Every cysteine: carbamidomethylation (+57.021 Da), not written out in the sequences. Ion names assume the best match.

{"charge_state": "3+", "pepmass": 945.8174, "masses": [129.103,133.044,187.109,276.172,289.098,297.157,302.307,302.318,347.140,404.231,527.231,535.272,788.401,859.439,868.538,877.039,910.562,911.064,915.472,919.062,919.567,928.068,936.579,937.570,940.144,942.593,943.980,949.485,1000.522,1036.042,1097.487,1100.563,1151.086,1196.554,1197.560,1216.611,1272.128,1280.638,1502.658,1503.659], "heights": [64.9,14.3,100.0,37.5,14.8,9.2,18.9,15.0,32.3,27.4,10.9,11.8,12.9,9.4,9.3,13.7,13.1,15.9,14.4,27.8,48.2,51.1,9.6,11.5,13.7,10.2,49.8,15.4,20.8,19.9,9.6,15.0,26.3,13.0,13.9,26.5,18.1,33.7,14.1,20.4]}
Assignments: 788.401 -> y(7), 859.439 -> y(8), 915.472 -> y(17)^2, 943.980 -> y(18)^2, 1000.522 -> y(19)^2, 1036.042 -> y(20)^2, 1100.563 -> y(21)^2, 1151.086 -> y(22)^2, 1216.611 -> y(23)^2, 1280.638 -> y(24)^2, 276.172 -> b(2), 404.231 -> b(3), 535.272 -> b(4), 949.485 -> b(8), 129.103 -> y(1)-18, 1272.128 -> y(24)-17^2, 940.144 -> p-17^3
Putative IDs:
1) FKQMTEALGPSTIRDMAVAGPEMQVK, 90%
Modified residues: none | Calculated mass: 2834.4129 Da | Matched intensity: 46% | Observed mass: 2834.430 Da | Residues the ladder does not order: F1-K2, P10-V18, G20-K26

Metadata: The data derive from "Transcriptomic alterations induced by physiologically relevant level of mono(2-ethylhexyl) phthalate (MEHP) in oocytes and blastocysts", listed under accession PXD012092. The biological source of the sample is Bos taurus. Conditions of this sample: material: in vitro matured oocytes (pool of 200). Proteins were digested with trypsin. The mass spectrometer was Q Exactive.